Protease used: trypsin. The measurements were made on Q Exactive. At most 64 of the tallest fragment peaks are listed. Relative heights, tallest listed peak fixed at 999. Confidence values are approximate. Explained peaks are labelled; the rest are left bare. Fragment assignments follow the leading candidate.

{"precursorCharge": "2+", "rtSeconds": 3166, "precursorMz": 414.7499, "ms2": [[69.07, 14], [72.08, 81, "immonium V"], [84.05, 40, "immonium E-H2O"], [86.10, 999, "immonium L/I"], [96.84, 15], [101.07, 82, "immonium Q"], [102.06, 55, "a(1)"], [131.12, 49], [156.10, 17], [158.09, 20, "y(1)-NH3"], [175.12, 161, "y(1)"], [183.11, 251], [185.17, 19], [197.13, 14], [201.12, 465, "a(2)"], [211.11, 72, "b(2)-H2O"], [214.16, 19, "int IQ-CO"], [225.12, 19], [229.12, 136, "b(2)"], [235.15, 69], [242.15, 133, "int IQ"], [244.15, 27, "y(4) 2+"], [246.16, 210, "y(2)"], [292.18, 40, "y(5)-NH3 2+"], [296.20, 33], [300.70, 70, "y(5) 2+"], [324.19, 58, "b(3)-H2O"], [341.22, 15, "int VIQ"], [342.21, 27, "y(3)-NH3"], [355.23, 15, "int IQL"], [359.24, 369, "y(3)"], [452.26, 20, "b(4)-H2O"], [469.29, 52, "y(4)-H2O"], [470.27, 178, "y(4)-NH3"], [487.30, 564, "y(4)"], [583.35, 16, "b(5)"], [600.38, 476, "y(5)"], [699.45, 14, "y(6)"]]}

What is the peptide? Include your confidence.
EVIQLAR, 99%